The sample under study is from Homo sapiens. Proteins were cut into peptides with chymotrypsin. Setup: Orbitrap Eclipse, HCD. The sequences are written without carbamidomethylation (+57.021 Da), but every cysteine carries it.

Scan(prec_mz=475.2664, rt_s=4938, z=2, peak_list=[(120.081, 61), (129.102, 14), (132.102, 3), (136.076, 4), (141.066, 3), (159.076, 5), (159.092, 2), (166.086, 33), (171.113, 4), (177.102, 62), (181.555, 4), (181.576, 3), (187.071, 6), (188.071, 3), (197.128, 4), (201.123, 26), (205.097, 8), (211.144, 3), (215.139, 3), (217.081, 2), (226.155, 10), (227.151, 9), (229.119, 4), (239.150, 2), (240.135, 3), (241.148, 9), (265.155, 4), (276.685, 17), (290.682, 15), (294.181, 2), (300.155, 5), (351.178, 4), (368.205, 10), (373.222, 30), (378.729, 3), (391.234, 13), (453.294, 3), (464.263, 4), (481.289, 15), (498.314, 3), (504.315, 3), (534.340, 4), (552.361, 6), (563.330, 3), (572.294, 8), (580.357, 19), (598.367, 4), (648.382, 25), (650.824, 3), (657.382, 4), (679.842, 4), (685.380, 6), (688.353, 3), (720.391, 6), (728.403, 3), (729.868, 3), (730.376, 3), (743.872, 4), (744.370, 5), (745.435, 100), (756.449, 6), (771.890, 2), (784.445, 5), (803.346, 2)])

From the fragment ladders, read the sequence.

The precursor has m/z 475.2664 and charge 2+, which gives a neutral mass of 948.518 Da.

y-ion series, C-terminus onward, starting at 19.018 (water plus a proton):
y1 166.086: +147.068 = F
y2 265.155: +99.069 = V
y4 534.340: +269.185 = a gap that may be L/I + R (this step gives no order)
y5 648.382: +114.042 = N
y6 745.435: +97.053 = P
Mass difference, last y ion to MH+: 204.09 = a gap that may be F + G (this step gives no order)

The b ions, taken from the N-terminus, build up from a proton (1.007):
b2 205.097: +204.090 = a gap that may be F + G (this step gives no order)
b(n) 572.294: +367.197 = residues not identified by this step
b(n) 685.380: +113.086 = L/I
b(n) 784.445: +99.065 = V
Delta (MH+ - H2O - last b): 147.07 = F

Across the two ladders, b 572.294 to the complement of y 534.340: 156.10 = R

These steps get as far as (204.090 Da)PNRLVF, leaving the gaps open. L stands for leucine or isoleucine, which have the same mass.

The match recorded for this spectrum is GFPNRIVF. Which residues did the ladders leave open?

204.090 Da is GF, whose residues add up to 204.090.
Whole peptide: calculated 948.518 Da, measured 948.518.

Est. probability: 99%
Peaks accounted for: immonium F 120.08, y(1) 166.09, a(2) 177.10, b(2) 205.10, y(2) 265.16, int. PNR 368.21, y(6)++ 373.22, int. PNRI 481.29, y(4) 534.34, b(5) 572.29, int. PNRIV 580.36, y(5) 648.38, a(6) 657.38, b(6) 685.38, y(6)-NH3 728.40, y(6) 745.44, a(7) 756.45, b(7) 784.45